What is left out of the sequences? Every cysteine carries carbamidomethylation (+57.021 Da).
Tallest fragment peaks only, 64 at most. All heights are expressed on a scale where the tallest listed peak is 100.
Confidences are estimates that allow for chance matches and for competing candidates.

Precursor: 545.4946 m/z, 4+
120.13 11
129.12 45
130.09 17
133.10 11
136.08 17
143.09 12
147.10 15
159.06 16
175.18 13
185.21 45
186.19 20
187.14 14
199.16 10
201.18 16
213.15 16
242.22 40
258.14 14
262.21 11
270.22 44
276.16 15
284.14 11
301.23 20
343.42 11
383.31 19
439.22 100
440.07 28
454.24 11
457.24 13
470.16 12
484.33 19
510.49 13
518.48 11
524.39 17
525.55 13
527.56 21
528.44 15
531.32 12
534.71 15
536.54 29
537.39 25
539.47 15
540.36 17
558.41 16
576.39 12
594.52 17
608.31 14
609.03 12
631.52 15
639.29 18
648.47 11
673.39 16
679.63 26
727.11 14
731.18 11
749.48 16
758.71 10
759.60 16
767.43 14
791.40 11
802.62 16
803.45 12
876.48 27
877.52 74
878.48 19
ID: YHSSTSGDEM[Oxidation]TSLKDYVSR 99%
PTMs: oxidation on M10
Calculated mass: 2177.9535 Da
Bond coverage: 8 of 18
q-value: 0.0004
From protein: Histidine kinase/HSP90-like ATPase domain-containing protein (A0A913WZW4)
Residues: 457-475
Species: Exaiptasia diaphana
Interpreted peaks: 301.23 b_2, 639.29 y_5, 524.39 y_4, 136.08 imm(Y), 749.48 y_6-H2O, 802.62 y_14++, 608.31 y_10++, 767.43 y_6, 457.24 b_4-H2O, 175.18 y_1, 576.39 b_5, 262.21 y_2

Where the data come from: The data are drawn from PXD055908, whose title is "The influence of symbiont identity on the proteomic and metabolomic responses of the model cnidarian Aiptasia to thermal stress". The sample was sourced from Exaiptasia diaphana. Experimental condition: material: host tissue fraction (symbionts removed). Digestion protease: trypsin. Tandem mass spectra were obtained on Orbitrap Fusion Lumos by means of HCD fragmentation. Low-resolution MS/MS; allow 0.5 m/z on fragment masses.